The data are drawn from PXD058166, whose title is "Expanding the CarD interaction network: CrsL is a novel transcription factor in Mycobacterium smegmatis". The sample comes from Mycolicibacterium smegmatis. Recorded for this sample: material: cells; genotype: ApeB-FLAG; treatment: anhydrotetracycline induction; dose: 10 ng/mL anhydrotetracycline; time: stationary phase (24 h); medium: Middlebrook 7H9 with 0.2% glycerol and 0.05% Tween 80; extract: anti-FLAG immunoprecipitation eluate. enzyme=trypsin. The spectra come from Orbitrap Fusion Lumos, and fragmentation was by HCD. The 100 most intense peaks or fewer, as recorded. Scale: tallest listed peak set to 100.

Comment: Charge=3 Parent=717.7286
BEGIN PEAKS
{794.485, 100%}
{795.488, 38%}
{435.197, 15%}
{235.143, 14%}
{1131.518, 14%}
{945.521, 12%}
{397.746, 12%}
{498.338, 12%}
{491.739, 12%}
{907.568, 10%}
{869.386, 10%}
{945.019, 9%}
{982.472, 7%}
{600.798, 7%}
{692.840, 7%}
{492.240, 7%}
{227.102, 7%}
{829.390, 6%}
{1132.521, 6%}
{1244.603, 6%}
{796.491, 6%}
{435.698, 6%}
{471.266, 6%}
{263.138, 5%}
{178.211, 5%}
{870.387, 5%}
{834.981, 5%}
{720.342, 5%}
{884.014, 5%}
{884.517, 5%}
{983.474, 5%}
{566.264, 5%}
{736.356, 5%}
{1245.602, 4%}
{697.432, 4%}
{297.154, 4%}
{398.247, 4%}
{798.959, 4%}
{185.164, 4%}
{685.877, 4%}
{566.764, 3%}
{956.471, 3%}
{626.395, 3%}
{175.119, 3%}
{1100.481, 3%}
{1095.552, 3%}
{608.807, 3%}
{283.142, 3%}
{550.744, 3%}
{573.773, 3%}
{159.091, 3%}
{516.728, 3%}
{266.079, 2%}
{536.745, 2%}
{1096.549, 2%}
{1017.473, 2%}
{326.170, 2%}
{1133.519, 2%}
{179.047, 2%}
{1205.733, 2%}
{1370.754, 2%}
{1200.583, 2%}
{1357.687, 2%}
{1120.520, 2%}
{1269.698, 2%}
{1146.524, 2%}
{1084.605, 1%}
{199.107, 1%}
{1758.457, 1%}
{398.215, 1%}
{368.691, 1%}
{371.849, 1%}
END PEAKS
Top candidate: VYPSAGHSFANILPAQPLLR (very high)
Calculated mass: 2150.1637 Da; Error: +0.1 ppm; From protein: Dienelactone hydrolase (MSMEI_2383, I7G6M0); Position in protein: 183-202; Organism: Mycolicibacterium smegmatis
Annotated peaks: 175.119 [y1], 235.143 [a2], 263.138 [b2], 297.154 [int(PAQ)], 397.746 [y7++], 398.247 [y7++ M+1], 498.338 [y4], 566.264 [b11++], 566.764 [b11++ M+1], 626.395 [y5], 697.432 [y6], 794.485 [y7], 795.488 [y7 M+1], 796.491 [y7 M+2], 907.568 [y8], 945.019 [y18++], 945.521 [y18++ M+1], 1017.473 [b10], 1131.518 [b11], 1132.521 [b11 M+1], 1133.519 [b11 M+2], 1205.733 [y11], 1244.603 [b12], 1245.602 [b12 M+1], 1357.687 [b13]
Likely also present: AASPHSLC[+57.0215]EFIDASPSPFHVC[+57.0215]ATAAAR/4 at m/z 718.34, with 720.342 [y7], 956.471 [y9], 1100.481 [b10], 1200.583 [y11]